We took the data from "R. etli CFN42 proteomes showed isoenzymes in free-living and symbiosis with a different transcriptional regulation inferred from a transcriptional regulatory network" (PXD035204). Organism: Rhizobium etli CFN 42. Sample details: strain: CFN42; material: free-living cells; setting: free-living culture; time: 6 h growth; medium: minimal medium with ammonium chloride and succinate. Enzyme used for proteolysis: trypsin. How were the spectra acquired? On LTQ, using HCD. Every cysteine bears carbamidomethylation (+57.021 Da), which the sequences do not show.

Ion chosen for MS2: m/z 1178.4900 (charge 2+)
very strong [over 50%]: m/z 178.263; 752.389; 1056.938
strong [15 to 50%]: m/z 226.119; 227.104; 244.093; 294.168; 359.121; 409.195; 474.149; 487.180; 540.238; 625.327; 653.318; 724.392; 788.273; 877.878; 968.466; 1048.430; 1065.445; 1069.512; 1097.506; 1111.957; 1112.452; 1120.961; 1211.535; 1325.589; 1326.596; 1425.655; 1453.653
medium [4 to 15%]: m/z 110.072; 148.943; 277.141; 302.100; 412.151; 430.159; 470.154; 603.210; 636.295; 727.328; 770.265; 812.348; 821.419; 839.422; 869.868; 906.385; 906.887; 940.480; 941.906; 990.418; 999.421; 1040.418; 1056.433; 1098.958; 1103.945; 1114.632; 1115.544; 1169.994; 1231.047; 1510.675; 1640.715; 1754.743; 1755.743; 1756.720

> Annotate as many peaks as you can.
- 294.168: b2
- 409.195: b3
- 540.238: b4
- 653.318: b5
- 752.389: b6
- 839.422: b7
- 968.466: b8
- 1097.506: b9
- 1325.589: b11
- 1453.653: b12
- 727.328: b12++
- 1510.675: b13
- 1754.743: b15
- 877.878: b15++
- 906.385: b16++
- 941.906: b17++
- 999.421: b18++
- 1056.938: b19++
- 1120.961: b20++
- 226.119: y2-H2O
- 227.104: y2-NH3
- 277.141: b2-NH3
- 636.295: b5-NH3
- 821.419: b7-H2O
- 990.418: b18-H2O++
- 1111.957: b20-H2O++
- 1112.452: b20-NH3++
- 625.327: a5
- 724.392: a6
- 1069.512: a9
- 1425.655: a12
- 244.093: int(EN)
- 302.100: int(GED)
- 359.121: int(DDQ)
- 430.159: int(QGED)
- 487.180: int(EENN)
- 110.072: Imm-H
- 1326.596: b11 isotope
- 1755.743: b15 isotope

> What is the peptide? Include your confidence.
HRDMIVSEENNQGEDGADDQP (99%)